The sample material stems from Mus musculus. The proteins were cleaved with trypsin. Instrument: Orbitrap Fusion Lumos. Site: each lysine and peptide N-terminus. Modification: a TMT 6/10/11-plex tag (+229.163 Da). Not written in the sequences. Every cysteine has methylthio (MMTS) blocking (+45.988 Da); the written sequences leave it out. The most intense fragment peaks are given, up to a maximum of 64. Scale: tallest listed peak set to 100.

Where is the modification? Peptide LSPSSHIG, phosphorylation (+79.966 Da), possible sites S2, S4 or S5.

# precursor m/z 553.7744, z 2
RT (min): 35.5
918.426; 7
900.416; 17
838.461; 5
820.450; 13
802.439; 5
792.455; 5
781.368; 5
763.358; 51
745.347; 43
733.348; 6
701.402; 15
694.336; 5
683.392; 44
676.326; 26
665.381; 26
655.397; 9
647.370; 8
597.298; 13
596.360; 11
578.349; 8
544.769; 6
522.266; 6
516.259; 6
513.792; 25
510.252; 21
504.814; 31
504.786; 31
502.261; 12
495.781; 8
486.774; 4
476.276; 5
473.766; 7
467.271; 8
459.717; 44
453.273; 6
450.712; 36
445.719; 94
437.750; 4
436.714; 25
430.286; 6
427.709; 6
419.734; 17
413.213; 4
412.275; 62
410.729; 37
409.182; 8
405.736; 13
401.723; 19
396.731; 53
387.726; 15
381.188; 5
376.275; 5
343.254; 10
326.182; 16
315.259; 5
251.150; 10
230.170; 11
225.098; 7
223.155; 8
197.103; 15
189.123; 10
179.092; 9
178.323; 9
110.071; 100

b2 at 510.252 and y6 at 597.298 can be explained by S2 but not by S4. Agreement with b2 at 510.252, y6 at 597.298 and b4 at 694.336 is found for S2 but not for S5. The site is S2, that is, LS[+79.9663]PSSHIG.

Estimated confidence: very strong, 99%
Peaks accounted for:
110.071,Imm-H
412.275,b2-98
763.358,b5-18
459.717,b6^2
683.392,b5-98
410.729,b6-98^2
450.712,b6-18^2
504.786,prec-98^2
676.326,b4-18
510.252,b2
900.416,b6-18
326.182,y3
197.103,internal SH-28
820.450,b6-98
597.298,y6
230.170,cleaved tag
596.360,b4-98
343.254,b1
189.123,y2
251.150,internal HI
409.182,internal PSSH
223.155,internal HI-28
467.271,b7-98^2
225.098,internal SH
918.426,b6
544.769,prec-18^2
516.259,b7^2
522.266,internal PSSHI
315.259,a1
694.336,b4
781.368,b5
413.213,y4